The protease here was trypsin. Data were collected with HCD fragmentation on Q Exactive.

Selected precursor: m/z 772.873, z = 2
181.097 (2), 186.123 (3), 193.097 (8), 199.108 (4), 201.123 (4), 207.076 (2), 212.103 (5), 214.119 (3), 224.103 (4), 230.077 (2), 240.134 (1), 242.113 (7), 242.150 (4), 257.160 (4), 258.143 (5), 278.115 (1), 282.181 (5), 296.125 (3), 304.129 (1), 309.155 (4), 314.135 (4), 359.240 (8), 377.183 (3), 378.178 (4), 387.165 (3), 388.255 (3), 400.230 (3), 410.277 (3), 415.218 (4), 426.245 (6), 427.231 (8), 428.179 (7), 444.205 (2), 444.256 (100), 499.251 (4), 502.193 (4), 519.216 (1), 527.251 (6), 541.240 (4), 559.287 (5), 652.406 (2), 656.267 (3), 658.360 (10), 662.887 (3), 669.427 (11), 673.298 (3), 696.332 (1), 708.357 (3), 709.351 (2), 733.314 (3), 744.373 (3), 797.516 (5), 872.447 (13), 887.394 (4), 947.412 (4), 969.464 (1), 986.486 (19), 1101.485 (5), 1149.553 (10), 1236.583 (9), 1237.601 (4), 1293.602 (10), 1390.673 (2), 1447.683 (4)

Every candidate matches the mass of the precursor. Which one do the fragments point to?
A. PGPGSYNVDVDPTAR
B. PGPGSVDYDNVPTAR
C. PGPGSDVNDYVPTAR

Selected: A, PGPGSYNVDVDPTAR. The b and y ions that match come to 14 for A, 8 for B and 8 for C.

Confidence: very strong
Annotation: 444.256 y(4), 986.486 y(9), 872.447 y(8), 1293.602 y(12), 1149.553 y(10), 658.360 y(6), 1236.583 y(11), 427.231 y(4)-NH3, 242.113 int. PGS, 426.245 y(4)-H2O, 559.287 y(5), 1101.485 b(11), 212.103 int. GPG, 309.155 b(4), 1447.683 y(14), 314.135 int. DPT, 887.394 b(9), 541.240 b(6)-H2O, 378.178 b(5)-H2O, 224.103 int. PGS-H2O, 199.108 int. PT, 214.119 int. NV, 377.183 int. YNV, 186.123 int. NV-CO, 296.125 int. DPT-H2O, 656.267 b(7)-NH3, 673.298 b(7), 181.097 int. PT-H2O, 1390.673 y(13), 969.464 y(9)-NH3, 278.115 int. YN, 519.216 int. PGSYN